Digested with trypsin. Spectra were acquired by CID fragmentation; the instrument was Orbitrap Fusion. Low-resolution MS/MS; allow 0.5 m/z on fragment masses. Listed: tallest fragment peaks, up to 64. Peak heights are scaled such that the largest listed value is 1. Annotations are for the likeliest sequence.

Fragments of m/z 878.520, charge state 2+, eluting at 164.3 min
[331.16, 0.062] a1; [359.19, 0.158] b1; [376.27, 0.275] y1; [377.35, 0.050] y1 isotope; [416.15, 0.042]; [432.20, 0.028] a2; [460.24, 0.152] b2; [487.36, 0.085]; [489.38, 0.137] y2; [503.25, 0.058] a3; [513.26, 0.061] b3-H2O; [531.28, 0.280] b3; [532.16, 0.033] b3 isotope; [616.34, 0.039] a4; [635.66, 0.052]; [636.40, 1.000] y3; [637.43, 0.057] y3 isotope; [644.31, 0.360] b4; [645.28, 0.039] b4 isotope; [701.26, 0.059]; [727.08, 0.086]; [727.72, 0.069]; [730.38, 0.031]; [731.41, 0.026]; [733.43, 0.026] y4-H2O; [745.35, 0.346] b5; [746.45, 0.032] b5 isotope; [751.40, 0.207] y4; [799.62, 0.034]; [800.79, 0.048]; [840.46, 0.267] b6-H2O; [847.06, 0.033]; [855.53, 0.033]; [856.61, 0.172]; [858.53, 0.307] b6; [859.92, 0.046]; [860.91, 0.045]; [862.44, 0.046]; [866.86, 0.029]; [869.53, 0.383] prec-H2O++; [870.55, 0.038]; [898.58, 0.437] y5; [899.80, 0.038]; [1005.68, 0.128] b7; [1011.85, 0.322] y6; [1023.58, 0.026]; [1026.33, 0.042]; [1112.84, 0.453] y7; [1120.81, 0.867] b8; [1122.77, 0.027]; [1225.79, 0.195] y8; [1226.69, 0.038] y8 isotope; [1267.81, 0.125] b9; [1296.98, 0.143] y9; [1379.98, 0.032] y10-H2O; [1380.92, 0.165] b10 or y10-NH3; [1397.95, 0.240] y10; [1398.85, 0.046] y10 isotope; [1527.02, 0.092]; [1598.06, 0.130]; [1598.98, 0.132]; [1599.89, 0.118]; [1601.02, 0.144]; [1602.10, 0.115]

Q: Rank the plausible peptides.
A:
1. [TMT6plex]-ETALTIFDFLK[TMT6plex]	0.99